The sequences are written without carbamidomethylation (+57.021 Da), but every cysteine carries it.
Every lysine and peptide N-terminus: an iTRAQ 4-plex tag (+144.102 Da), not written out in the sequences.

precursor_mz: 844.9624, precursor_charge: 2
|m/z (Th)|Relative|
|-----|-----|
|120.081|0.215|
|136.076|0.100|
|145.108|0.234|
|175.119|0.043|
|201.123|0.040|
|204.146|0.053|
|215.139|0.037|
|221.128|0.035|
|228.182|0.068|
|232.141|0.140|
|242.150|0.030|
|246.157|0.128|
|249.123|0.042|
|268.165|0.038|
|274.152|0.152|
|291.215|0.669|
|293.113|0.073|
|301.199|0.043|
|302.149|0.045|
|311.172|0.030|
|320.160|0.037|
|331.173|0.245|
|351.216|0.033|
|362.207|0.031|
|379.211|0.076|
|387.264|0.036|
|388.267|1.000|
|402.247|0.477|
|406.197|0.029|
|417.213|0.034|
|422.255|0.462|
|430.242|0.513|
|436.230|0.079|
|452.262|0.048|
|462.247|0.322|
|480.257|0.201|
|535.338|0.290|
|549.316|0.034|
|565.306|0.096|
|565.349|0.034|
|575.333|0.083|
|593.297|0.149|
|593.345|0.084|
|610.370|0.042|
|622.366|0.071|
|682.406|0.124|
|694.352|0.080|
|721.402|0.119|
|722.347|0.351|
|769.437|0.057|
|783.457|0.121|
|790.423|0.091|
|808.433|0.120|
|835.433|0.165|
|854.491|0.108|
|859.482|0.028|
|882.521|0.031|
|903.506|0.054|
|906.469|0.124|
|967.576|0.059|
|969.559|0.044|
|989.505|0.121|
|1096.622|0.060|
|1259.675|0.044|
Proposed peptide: EGVYELATFLMK (99%)
PTMs: only the fixed ones
Monoisotopic mass: 1687.9099 Da
Share of listed intensity explained: 59%
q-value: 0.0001
Protein: Nipsnap homolog 3A (Nipsnap3a, B1AWZ3)
Position in protein: 143-154
Neutral mass: 1687.910 Da
Residues the ladder does not order: none
Marked peaks: 120.081 imm(F); 136.076 imm(Y); 145.108 tag ion; 221.128 internal TF-CO; 246.157 a(1); 249.123 internal TF; 274.152 b(1); 291.215 y(1); 293.113 internal YE; 320.160 internal GVY; 331.173 b(2); 362.207 internal TFL; 402.247 a(3); 406.197 internal YEL; 422.255 y(2); 430.242 b(3); 535.338 y(3); 682.406 y(4); 694.352 a(5); 722.347 b(5); 783.457 y(5); 835.433 b(6); 854.491 y(6); 906.469 b(7); 967.576 y(7); 989.505 b(8)-H2O; 1096.622 y(8); 1259.675 y(9)

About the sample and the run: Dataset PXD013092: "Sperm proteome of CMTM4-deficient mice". The sample under study is from Mus musculus. The sample: material: sperm; itraq mix: Cmtm4 knockout and wild type. The protein sample was treated with trypsin for digestion. Instrument: Q Exactive.